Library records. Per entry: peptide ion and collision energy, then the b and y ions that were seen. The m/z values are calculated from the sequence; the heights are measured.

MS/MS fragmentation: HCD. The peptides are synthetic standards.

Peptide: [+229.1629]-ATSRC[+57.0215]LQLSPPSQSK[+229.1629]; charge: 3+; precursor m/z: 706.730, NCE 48
301.21|100 "b1"
323.20|31 "b4++"
376.28|62 "y1"
402.26|62 "b2"
403.21|8 "b5++"
463.31|59 "y2"
489.29|31 "b3"
523.78|19 "b7++"
591.37|15 "y3"
645.39|20 "b4"
678.40|29 "y4"
775.45|23 "y5"
805.42|6 "b5"
872.50|9 "y6"
918.50|23 "b6"
959.54|7 "y7"
1046.56|8 "b7"

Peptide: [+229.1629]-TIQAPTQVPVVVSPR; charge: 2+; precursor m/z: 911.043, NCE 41
175.12|17 "y1"
272.17|24 "y2"
331.22|96 "b1"
359.20|13 "y3"
444.30|57 "b2"
458.27|10 "y4"
557.34|8 "y5"
572.36|100 "b3"
643.40|61 "b4"
656.41|2 "y6"
740.45|2 "b5"
753.46|37 "y7"
841.50|8 "b6"
852.53|10 "y8"
969.56|24 "b7"
980.59|6 "y9"
1068.63|13 "b8"
1081.64|5 "y10"
1178.69|45 "y11"
1249.73|19 "y12"
1264.75|1 "b10"
1377.78|11 "y13"
1490.87|8 "y14"

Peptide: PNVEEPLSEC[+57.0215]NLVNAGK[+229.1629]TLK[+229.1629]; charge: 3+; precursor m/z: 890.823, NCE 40
212.10|100 "b2"
311.17|27 "b3"
376.28|22 "y1"
440.21|12 "b4"
489.36|8 "y2"
502.85|5 "y5++"
538.37|6 "y6++"
569.26|4 "b5"
590.41|10 "y3"
595.39|10 "y7++"
644.92|10 "y8++"
666.31|1 "b6"
701.46|5 "y9++"
758.48|4 "y10++"
838.50|7 "y11++"
903.02|3 "y12++"
946.54|7 "y13++"
947.67|2 "y4"
1003.08|2 "y14++"
1004.69|14 "y5"
1051.61|9 "y15++"
1075.72|9 "y6"
1189.77|21 "y7"
1288.84|11 "y8"
1401.92|2 "y9"
1515.96|2 "y10"
1675.99|1 "y11"

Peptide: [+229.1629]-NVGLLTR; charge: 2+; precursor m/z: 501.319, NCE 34
175.12|94 "y1"
276.17|8 "y2"
344.21|34 "b1"
389.25|4 "y3"
443.28|21 "b2"
500.30|51 "b3"
502.33|7 "y4"
559.36|26 "y5"
613.39|100 "b4"
658.42|21 "y6"
726.47|65 "b5"
827.52|28 "b6"